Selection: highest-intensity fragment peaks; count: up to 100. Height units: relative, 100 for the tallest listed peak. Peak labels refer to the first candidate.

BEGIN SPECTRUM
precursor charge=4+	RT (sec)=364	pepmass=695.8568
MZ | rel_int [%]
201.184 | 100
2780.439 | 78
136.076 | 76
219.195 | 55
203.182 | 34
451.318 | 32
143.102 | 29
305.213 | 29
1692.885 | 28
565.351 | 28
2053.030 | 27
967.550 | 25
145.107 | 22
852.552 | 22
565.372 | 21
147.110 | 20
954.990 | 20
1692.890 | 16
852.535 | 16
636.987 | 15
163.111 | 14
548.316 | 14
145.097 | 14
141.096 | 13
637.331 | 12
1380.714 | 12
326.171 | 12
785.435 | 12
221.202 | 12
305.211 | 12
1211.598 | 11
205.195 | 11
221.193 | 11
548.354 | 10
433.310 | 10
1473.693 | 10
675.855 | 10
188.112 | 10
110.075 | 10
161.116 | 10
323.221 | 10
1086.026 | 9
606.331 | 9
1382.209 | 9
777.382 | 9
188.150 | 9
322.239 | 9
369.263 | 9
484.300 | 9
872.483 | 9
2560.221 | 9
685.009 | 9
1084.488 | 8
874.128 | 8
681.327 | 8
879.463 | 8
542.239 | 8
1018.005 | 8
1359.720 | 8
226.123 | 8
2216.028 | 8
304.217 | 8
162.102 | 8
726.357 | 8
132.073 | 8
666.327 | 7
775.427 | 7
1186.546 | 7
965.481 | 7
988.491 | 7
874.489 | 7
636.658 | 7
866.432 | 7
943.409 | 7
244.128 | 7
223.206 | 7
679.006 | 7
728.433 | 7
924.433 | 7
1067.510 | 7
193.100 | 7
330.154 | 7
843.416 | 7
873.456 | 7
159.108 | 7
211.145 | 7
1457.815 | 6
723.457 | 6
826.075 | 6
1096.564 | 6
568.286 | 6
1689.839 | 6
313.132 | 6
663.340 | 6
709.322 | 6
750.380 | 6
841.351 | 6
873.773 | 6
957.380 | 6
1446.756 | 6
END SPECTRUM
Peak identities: 451.318 y1 | 565.351 y2 | 728.433 y3 | 785.435 y4 | 872.483 y5 | 369.263 b1^2 | 852.535 b2 | 967.550 b3 | 606.331 b5^2 | 1692.890 b9 | 954.990 b11^2 | 636.987 b11^3 | 2053.030 b13 | 685.009 b13^3 | 777.382 b15^3 | 433.310 y1-H2O | 1186.546 y8-NH3 | 675.855 b6-NH3^2 | 1446.756 b7-H2O | 1018.005 b13-H2O^2 | 2780.439 parent | 326.171 int. PID | 136.076 imm Y | 305.211 tag ion
Match: (itraq8)-K(itraq8)DDEDRPIDTDSGYNK(itraq8)
Conf.: 0.50
Not ruled out: (itraq8)-K(itraq8)DDEDRPLDTDSGYNK(itraq8) (prob. 0.50)
Measured neutral mass: 2779.398 Da

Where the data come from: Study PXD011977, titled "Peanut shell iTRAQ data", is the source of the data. The origin of the sample is Arachis hypogaea. Sample conditions: run type: fraction series; material: shell; extract: high-pH reversed-phase peptide fraction; itraq channels: mixed treatment conditions. The peptides result from digestion with trypsin. The instrument used was TripleTOF 5600.